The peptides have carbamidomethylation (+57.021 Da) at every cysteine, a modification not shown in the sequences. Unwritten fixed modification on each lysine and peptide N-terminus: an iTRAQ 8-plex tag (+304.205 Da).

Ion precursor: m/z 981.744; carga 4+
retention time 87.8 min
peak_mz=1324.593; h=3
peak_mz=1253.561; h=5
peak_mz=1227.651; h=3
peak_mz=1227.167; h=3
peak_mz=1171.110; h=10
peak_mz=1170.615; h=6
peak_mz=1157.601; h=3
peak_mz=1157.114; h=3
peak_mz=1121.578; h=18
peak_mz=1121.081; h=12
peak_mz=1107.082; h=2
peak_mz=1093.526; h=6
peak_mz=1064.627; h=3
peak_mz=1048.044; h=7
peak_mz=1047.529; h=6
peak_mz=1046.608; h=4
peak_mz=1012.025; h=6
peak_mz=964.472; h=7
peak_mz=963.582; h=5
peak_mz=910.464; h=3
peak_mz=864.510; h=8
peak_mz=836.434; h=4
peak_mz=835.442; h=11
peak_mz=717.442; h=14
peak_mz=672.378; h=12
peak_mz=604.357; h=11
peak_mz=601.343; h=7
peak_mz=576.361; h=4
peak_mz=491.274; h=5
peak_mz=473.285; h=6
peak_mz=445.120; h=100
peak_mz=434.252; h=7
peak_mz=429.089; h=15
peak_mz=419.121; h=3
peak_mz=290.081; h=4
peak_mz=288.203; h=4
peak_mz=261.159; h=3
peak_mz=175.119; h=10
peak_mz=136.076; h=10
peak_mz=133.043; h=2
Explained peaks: y1 +R at 175.119 | y2 +L at 288.203 | y4 +NA at 473.285 | y5 +Q at 601.343 | y6 +A at 672.378 | y7 +Y at 835.442 | y8 +E at 964.472 | y9 +E at 1093.526 | y10 +C at 1253.561 | y11 +A at 1324.593 | b1 +E at 434.252 | b2 +G at 491.274 | b3 +I at 604.357 | b4 +L at 717.442 | b5 +F at 864.510 | b6 +V at 963.582 | b7 +T at 1064.627 | b16 2+ at 1012.025 | b17 2+ +A at 1047.529 | b18 2+ +F at 1121.081 | b19 2+ +V at 1170.615 | b20 2+ +L at 1227.167 | b7-H2O at 1046.608 | a3 at 576.361 | LF internal at 261.159 | CE internal at 290.081 | CEE internal at 419.121 | imm. C(cam) at 133.043 | imm. Y at 136.076 | y7 M+1 at 836.434 | b17 2+ M+1 at 1048.044 | b18 2+ M+1 at 1121.578 | b19 2+ M+1 at 1171.110 | b20 2+ M+1 at 1227.651
Candidate: EGILFVTYPDGRPTGDAFVLFACEEYAQNALR (high, 99%)
Elemental formula: C171[13C]7H267N44[15N]O53S; Monoisotopic mass: 3922.9507 Da; Bonds covered: 22 of 31; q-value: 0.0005; Source protein: Epithelial splicing regulatory protein 1 (Esrp1, B2RYD2); Protein positions: 357-388; Measured neutral mass: 3922.947 Da; Residues the ladder does not order: Y8-D16, N29-A30

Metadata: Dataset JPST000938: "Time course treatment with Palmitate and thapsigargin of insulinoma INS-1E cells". The sample analysed here came from Rattus rattus. The sample: material: INS-1E insulinoma cells; strain: INS-1E. Protease for the digest: trypsin. Acquisition details: instrument LTQ Orbitrap Velos, fragmentation HCD.